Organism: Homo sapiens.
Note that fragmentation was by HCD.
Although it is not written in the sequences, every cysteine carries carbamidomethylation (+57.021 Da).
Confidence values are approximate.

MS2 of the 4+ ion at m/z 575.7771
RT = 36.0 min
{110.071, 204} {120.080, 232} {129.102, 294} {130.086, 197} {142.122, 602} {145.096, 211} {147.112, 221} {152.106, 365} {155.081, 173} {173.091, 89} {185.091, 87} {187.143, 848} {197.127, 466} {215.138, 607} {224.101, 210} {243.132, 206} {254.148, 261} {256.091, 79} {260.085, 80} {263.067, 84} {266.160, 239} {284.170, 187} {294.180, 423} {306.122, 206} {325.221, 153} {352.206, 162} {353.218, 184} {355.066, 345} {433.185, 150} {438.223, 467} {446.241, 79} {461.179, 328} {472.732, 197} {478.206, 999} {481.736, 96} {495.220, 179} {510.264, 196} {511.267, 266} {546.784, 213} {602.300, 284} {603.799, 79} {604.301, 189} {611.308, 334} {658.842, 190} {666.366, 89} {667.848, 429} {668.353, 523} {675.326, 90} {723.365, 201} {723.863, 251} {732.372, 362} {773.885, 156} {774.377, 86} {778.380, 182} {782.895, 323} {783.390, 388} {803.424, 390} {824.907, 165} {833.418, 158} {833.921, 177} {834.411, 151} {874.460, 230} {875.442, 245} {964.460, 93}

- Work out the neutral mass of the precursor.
  2299.079 Da; that is (m/z − 1.00728) times 4.

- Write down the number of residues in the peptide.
  Residues: 20.

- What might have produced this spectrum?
  LTASDM(ox)TTELEAFAHRPEHK, probability 99%

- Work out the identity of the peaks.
  y1 at 147.112, y2 at 284.170, y4 at 510.264, y5 at 666.366, y6 at 803.424, y7 at 874.460, y8^2 at 511.267, y9^2 at 546.784, y10^2 at 611.308, y11^2 at 667.848, y12^2 at 732.372, y13^2 at 782.895, y14^2 at 833.418, b2 at 215.138, y1-H2O at 129.102, y1-NH3 at 130.086, y2-H2O at 266.160, y10-H2O^2 at 602.300, y11-H2O^2 at 658.842, y12-H2O^2 at 723.365, y12-NH3^2 at 723.863, y13-H2O^2 at 773.885, y13-NH3^2 at 774.377, y14-NH3^2 at 824.907, b2-H2O at 197.127, a2 at 187.143, internal-TA-CO at 145.096, internal-TA-H2O at 155.081, internal-TA at 173.091, internal-EL at 243.132, internal-DM(ox) at 263.067, immonium H at 110.071, immonium F at 120.080, y11^2 isotope at 668.353, y13^2 isotope at 783.390, y14^2 isotope at 833.921

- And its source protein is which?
  Caspase-1 (CASP1, P29466), residues 206 to 225.

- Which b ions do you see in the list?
  b2.